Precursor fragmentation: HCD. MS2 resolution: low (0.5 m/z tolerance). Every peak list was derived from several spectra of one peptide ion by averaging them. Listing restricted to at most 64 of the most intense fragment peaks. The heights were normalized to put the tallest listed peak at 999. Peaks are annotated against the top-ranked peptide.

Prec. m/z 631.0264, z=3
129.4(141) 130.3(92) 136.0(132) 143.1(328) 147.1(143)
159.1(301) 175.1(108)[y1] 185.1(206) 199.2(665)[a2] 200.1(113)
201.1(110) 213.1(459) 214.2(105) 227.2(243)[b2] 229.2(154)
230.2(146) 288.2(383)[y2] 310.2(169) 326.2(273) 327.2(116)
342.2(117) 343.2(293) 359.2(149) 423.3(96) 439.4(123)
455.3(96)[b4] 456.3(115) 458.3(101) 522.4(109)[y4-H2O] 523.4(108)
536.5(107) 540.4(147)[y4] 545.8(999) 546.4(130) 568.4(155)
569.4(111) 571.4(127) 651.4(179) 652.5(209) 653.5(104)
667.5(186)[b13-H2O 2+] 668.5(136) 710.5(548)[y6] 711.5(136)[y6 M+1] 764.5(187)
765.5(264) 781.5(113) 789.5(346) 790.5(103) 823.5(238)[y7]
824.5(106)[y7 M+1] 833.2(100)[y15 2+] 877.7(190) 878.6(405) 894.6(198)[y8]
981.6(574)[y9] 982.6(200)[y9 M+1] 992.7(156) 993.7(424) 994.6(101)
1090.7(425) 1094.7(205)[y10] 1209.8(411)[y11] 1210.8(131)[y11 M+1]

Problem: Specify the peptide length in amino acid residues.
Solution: A total of 17 residues.

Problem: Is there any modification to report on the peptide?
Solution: Nope.

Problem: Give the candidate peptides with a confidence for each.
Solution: IIIDNIDISAIGLHDLR
Match confidence: near certain, 99%

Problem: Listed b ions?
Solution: b2 and b4.